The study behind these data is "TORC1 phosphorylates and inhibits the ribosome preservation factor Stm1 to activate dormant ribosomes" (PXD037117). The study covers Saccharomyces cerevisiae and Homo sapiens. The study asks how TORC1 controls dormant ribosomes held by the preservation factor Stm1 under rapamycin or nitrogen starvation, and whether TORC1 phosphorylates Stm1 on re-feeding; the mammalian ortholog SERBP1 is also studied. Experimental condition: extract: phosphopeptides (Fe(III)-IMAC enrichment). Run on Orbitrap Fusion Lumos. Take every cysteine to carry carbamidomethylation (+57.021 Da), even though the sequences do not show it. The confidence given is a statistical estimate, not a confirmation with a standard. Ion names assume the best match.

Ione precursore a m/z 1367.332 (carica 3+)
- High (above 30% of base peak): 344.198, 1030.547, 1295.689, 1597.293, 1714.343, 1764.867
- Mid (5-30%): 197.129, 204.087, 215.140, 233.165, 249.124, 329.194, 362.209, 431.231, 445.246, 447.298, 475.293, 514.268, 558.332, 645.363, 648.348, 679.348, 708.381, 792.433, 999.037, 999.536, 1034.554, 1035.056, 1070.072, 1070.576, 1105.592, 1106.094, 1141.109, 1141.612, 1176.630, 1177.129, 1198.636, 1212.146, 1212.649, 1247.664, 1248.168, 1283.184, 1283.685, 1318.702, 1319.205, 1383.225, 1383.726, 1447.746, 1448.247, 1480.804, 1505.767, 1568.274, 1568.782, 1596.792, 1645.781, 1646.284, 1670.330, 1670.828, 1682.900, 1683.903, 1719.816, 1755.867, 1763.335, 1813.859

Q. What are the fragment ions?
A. 329.194 -> y3, 708.381 -> y8, 1030.547 -> y11, 1198.636 -> y13, 1295.689 -> y14, 648.348 -> y14^2, 1480.804 -> y16, 1682.900 -> y18, 999.037 -> y22^2, 1034.554 -> y23^2, 1070.072 -> y24^2, 1105.592 -> y25^2, 1141.109 -> y26^2, 1176.630 -> y27^2, 1212.146 -> y28^2, 1247.664 -> y29^2, 1283.184 -> y30^2, 1318.702 -> y31^2, 1383.225 -> y32^2, 1447.746 -> y33^2, 1645.781 -> y37^2, 215.140 -> b2, 362.209 -> b3, 475.293 -> b4, 1568.274 -> y36-H3PO4^2, 1596.792 -> y37-H3PO4^2, 1670.330 -> y38-H3PO4^2, 197.129 -> b2-H2O, 344.198 -> b3-H2O, 558.332 -> b5-H2O, 645.363 -> b6-H2O, 792.433 -> b7-H2O, 447.298 -> a4, 249.124 -> int(TF), 999.536 -> y22^2 M+1, 1035.056 -> y23^2 M+1, 1070.576 -> y24^2 M+1, 1106.094 -> y25^2 M+1, 1141.612 -> y26^2 M+1, 1177.129 -> y27^2 M+1, 1248.168 -> y29^2 M+1, 1283.685 -> y30^2 M+1, 1319.205 -> y31^2 M+1, 1383.726 -> y32^2 M+1, 1448.247 -> y33^2 M+1, 1568.782 -> y36-H3PO4^2 M+1, 1646.284 -> y37^2 M+1, 1683.903 -> y18 M+1

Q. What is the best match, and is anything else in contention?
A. ITFITSFGGS[+79.9663]DEEAAAAAAAAAASGVTTGKPPAPPQPGGPAPGR 98%

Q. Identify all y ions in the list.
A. y3, y8, y11, y13, y14, y16, y18, y22, y23, y24, y25, y26, y27, y28, y29, y30, y31, y32, y33 and y37.

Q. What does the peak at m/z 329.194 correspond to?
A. The peak at m/z 329.194 comes from y3, that is, the last 3 residues (PGR), charge 1+.

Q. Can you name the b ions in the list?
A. b2, b3 and b4.